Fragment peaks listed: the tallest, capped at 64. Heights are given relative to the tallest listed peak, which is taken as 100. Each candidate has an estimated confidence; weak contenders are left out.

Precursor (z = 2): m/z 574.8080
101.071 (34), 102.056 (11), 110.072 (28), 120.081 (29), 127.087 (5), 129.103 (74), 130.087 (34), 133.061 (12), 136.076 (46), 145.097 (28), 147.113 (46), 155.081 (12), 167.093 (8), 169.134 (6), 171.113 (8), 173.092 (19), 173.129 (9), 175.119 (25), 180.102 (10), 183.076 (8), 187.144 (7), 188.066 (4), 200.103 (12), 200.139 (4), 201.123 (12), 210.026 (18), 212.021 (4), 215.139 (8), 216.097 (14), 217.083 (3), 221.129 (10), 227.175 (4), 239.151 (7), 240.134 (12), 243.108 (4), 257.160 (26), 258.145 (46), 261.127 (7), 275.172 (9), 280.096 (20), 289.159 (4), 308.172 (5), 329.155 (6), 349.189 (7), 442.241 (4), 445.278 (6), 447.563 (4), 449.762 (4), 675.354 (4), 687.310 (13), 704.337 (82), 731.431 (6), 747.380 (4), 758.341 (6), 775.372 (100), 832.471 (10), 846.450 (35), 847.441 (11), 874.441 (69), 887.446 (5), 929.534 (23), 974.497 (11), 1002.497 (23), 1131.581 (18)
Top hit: RGDLFDAVQK
Confidence: 99%
Calculated monoisotopic mass: 1147.5986 Da | Cleavages seen: 6 of 9 | Organism: Trypanosoma brucei | Residues the ladder does not order: R1-D3, F5-D6
Assignments:
- b7, 775.372
- b6, 704.337
- y1-H2O, 129.103
- b8, 874.441
- y1, 147.113
- y2-NH3, 258.145
- a8, 846.450
- Q immonium, 101.071
- y1-NH3, 130.087
- F immonium, 120.081
- y2-H2O, 257.160
- b9, 1002.497
- b6-NH3, 687.310
- y9-H2O, 974.497
- y2, 275.172
- int(AV), 171.113
- b7-NH3, 758.341
- y4, 445.278
- b3, 329.155
- b4, 442.241
- a7, 747.380

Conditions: Source species: Trypanosoma brucei. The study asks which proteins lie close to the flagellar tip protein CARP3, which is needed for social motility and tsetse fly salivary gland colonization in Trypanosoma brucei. Recorded for this sample: material: cells; time: bloodstream form. The peptides result from digestion with trypsin. The experiment used Q Exactive as its mass spectrometer. Fragment m/z values are singly charged equivalents where a charge could be assigned, and as recorded otherwise.